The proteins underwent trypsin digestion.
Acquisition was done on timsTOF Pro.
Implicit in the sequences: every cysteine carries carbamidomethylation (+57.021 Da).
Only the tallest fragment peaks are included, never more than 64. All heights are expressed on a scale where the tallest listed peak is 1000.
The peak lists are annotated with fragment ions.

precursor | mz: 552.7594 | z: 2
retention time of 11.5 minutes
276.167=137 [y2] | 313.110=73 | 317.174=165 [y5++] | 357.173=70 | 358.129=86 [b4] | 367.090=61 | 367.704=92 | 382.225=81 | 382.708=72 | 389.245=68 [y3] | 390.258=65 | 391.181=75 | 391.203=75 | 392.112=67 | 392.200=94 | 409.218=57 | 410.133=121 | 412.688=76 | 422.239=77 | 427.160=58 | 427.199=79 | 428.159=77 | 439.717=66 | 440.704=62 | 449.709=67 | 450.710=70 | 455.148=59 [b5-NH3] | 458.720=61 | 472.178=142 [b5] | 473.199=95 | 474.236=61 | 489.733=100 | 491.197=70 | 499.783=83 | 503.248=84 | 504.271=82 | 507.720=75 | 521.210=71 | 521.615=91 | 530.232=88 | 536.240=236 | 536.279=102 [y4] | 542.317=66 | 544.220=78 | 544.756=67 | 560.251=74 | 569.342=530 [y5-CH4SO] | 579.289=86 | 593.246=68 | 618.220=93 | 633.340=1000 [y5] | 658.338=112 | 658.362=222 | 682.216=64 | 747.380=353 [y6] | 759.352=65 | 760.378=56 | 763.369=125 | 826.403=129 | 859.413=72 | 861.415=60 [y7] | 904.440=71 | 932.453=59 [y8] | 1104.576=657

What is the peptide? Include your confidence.
GDANNPM(ox)LTR (high, 99%)

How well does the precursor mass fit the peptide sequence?
That is an error of +1.2 ppm, since the calculated m/z is 552.7588.

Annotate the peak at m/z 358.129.
The ion observed at m/z 358.129 is b4. It represents the first 4 residues (GDAN), charge 1+.